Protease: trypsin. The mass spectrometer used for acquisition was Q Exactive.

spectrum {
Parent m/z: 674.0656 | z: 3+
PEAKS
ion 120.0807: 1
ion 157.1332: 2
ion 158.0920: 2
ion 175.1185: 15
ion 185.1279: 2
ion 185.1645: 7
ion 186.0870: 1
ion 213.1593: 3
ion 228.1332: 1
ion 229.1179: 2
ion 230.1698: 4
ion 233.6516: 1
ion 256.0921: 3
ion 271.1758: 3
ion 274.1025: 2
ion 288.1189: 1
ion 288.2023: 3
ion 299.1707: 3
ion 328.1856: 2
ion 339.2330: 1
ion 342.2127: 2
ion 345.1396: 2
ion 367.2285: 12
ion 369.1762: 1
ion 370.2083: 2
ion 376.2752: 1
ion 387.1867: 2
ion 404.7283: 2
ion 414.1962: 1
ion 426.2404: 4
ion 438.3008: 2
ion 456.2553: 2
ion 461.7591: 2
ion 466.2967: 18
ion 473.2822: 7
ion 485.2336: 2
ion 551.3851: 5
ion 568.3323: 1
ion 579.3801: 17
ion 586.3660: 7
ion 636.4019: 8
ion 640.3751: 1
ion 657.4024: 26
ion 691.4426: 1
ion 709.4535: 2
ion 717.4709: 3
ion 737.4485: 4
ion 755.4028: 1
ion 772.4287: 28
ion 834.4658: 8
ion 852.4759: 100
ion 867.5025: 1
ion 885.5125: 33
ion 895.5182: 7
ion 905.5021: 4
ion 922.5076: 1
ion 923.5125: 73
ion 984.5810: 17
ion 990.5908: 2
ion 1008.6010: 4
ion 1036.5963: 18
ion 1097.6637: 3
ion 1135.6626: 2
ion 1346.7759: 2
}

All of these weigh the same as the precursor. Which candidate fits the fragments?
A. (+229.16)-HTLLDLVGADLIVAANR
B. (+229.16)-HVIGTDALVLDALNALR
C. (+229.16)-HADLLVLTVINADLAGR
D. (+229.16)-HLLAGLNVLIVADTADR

Final answer: B, (+229.16)-HVIGTDALVLDALNALR. Matched b and y ions stand at 2 for A, 20 for B, 2 for C and 2 for D.

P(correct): 0.99
Assignments: 157.1332 (AL-CO internal), 158.0920 (y1-NH3), 175.1185 (y1), 185.1279 (AL internal), 185.1645 (VI-CO internal), 186.0870 (NA internal), 213.1593 (VI internal), 228.1332 (LN internal), 229.1179 (LD internal), 230.1698 (tag ion), 233.6516 (b2++), 256.0921 (GTD-H2O internal), 271.1758 (y2-NH3), 274.1025 (GTD internal), 288.1189 (TDA internal), 288.2023 (y2), 299.1707 (ALN internal), 328.1856 (VLD internal), 339.2330 (a1), 342.2127 (y3-NH3), 345.1396 (GTDA internal), 367.2285 (b1), 370.2083 (ALNA internal), 387.1867 (IGTD internal), 414.1962 (DALN internal), 438.3008 (a2), 456.2553 (y4-NH3), 466.2967 (b2), 473.2822 (y4), 551.3851 (a3), 568.3323 (b9++), 579.3801 (b3), 586.3660 (y5), 636.4019 (b4), 640.3751 (y6-NH3), 657.4024 (y6), 709.4535 (a5), 737.4485 (b5), 755.4028 (y7-NH3), 772.4287 (y7), 834.4658 (b6-H2O), 852.4759 (b6), 867.5025 (y8-H2O), 885.5125 (y8), 895.5182 (a7), 905.5021 (b7-H2O), 923.5125 (b7), 984.5810 (y9), 1008.6010 (a8), 1036.5963 (b8), 1097.6637 (y10), 1135.6626 (b9)